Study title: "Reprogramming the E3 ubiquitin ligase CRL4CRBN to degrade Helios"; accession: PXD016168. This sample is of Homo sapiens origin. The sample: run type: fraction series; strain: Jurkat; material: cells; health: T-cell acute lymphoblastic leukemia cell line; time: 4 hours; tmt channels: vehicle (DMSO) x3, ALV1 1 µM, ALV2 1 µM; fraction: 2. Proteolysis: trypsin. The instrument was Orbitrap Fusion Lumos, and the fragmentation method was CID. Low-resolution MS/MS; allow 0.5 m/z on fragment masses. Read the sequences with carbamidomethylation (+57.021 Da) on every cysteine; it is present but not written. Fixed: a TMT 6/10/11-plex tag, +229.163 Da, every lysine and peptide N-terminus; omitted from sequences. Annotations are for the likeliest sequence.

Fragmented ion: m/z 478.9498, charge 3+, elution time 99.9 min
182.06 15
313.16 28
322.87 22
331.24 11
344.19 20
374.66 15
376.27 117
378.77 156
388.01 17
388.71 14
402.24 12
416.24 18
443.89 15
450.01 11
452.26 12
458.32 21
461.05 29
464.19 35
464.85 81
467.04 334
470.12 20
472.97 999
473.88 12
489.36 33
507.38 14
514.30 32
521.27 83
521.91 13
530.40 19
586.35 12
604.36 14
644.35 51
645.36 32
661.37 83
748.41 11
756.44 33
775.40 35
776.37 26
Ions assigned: 376.27 [y1], 521.27 [b8-H2O^2], 378.77 [b5-H2O^2 or y5-H2O^2], 661.37 [y4 or b4]
Leading candidate: LM[Oxidation]NGLGIDK (medium)
Neutral mass: 1433.828 Da